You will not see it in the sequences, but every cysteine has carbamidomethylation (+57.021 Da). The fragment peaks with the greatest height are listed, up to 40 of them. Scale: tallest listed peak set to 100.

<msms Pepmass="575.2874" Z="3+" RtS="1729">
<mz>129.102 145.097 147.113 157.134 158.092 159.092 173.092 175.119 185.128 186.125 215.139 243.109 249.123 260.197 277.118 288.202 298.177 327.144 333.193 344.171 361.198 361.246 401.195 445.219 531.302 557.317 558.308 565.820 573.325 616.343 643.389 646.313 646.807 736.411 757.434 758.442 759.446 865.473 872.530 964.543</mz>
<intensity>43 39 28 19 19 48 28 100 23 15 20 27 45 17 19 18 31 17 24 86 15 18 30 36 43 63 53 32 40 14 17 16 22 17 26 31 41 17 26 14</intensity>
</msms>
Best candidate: TALEQGDNHNAAVNLR picked at isotope +1
P(correct): 0.40
Also possible: TALEQGDN(+0.98)HNAAVNLR, probability 0.15
Deamidation and a 13C precursor both add about 1 Da.
Measured neutral mass: 1722.840 Da (M+1 peak)
Peaks accounted for for the first candidate: 175.12: y1 | 288.20: y2 | 643.39: y6 | 757.43: y7 | 173.09: b2 | 158.09: y1-NH3 | 646.31: y12-NH3(2+) | 145.10: a2 | 758.44: y7 M+1

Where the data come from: Taxon: Moorella thermoacetica ATCC 39073. Proteomics of the Moorella thermoacetica-CdS photosynthetic biohybrid system, aiming to clarify electron transport, CO2 fixation and energy production. Experimental condition: strain: ATCC 39073. Digestion enzyme: trypsin. Acquisition details: instrument Orbitrap Fusion Lumos, fragmentation HCD.